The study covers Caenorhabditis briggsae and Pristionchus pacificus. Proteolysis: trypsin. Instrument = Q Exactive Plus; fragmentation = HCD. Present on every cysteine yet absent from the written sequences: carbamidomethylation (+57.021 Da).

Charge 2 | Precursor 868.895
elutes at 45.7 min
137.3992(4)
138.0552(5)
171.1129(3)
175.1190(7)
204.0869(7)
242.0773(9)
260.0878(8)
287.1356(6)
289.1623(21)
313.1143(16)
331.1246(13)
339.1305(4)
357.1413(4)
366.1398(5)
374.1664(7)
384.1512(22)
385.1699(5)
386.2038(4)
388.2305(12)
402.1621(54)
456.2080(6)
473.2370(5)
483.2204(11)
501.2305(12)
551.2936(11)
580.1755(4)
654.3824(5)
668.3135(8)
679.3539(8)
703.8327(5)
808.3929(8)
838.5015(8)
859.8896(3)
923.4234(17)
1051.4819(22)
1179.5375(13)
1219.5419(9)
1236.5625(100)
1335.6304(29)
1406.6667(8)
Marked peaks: 175.1190 [y1 +R] | 289.1623 [y2 +N] | 388.2305 [y3 +V] | 551.2936 [y4 +Y] | 679.3539 [y5 +Q] | 808.3929 [y6 +E] | 923.4234 [y7 +D] | 1051.4819 [y8 +Q] | 1179.5375 [y9 +Q] | 1236.5625 [y10 +G] | 1335.6304 [y11 +V] | 668.3135 [y11^2] | 1406.6667 [y12 +A] | 703.8327 [y12^2] | 260.0878 [b3 +DGS] | 331.1246 [b4 +A] | 402.1621 [b5 +A] | 501.2305 [b6 +V] | 1219.5419 [y10-NH3] | 242.0773 [b3-H2O] | 313.1143 [b4-H2O] | 384.1512 [b5-H2O] | 483.2204 [b6-H2O] | 374.1664 [a5] | 473.2370 [a6] | 859.8896 [precursor-H2O^2] | 171.1129 [AV internal] | 287.1356 [GSAA internal]
Matches:
1) DGSAAVGQQDEQYVNR: firm
Modified residues: none
Theoretical neutral mass: 1735.7762 Da
Explained intensity: 88%
Bonds covered: 13 of 15
Protein match: Rpn-2 (WBGene00106958, A0A454XI76)
Organism: Pristionchus pacificus
Order not shown by the fragments: D1-S3